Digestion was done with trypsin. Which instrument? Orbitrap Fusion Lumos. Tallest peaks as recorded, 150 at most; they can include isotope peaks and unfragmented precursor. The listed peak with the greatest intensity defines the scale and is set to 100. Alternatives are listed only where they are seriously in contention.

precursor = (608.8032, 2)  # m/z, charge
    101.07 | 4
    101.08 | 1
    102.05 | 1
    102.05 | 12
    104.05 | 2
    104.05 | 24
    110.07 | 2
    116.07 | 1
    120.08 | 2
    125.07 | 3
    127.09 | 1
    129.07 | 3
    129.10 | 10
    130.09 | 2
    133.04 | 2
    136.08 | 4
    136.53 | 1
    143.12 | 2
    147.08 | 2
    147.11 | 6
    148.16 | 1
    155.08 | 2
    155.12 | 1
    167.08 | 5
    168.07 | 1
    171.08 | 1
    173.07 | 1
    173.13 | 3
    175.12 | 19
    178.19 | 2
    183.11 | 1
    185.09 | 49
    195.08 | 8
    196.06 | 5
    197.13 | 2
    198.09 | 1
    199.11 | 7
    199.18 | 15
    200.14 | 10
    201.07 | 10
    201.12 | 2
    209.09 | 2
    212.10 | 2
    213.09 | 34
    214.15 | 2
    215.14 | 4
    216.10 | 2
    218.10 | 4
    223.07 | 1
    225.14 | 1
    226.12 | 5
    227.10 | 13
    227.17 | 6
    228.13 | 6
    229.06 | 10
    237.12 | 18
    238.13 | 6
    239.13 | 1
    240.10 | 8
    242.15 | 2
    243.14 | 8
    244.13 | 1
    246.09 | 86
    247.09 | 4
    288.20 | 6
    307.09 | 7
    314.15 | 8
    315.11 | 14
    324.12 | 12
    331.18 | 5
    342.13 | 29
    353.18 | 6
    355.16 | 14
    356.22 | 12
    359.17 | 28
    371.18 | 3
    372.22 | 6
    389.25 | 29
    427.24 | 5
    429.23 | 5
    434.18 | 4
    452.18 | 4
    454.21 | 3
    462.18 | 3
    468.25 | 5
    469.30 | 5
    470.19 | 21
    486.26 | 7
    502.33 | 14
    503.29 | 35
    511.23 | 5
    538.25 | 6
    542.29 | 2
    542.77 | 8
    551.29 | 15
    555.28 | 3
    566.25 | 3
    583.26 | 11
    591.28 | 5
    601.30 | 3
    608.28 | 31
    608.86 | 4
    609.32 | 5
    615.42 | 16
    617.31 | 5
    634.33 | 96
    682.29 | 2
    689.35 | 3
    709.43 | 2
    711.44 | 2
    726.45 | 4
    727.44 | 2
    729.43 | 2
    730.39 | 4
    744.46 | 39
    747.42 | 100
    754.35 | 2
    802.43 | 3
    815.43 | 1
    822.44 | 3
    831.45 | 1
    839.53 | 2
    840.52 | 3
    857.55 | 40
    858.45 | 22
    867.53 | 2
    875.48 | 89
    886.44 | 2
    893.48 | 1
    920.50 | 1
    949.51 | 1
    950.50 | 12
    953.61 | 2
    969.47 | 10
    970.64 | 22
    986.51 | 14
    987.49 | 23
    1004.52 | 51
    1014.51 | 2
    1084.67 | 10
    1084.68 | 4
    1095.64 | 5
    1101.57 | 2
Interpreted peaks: 747.42 [y6+]; 634.33 [y5+]; 875.48 [y7+]; 246.09 [internal MN]; 1004.52 [y8+]; 185.09 [a2+]; 503.29 [y4+]; 213.09 [b2+]; 342.13 [b3+]; 389.25 [y3+]; 359.17 [internal LMN]; 104.05 [immonium M]; 987.49 [y8-NH3+]; 858.45 [y7-NH3+]; 470.19 [b4+]; 175.12 [y1+]; 551.29 [y9++]; 355.16 [internal PEQ]; 986.51 [y8-H2O+]; 227.10 [internal PE]; 324.12 [b3-H2O+]; 102.05 [immonium E]; 195.08 [b2-H2O+]; 199.11 [internal PE-CO]; 288.20 [y2+]; 372.22 [y3-NH3+]; 468.25 [internal PEQL]; 617.31 [y5-NH3+]; 247.09 [internal MN isotope]; 730.39 [y6-NH3+]; 218.10 [internal MN-CO]; 101.07 [immonium Q]; 452.18 [b4-H2O+]; 215.14 [internal TL]; 566.25 [b5-NH3+]; 197.13 [internal TL-H2O]; 542.29 [y9-H2O++]; 216.10 [internal NT]; 1101.57 [y9+]; 209.09 [internal PE-H2O]; 242.15 [internal QL]; 214.15 [internal QL-CO]; 198.09 [internal NT-H2O]
Proposed peptide: DPEQLMNTLR - 99%
PTMs: none; Monoisotopic mass: 1215.5918 Da; Precursor mass error: +0.1 ppm; Share of listed intensity explained: 61%; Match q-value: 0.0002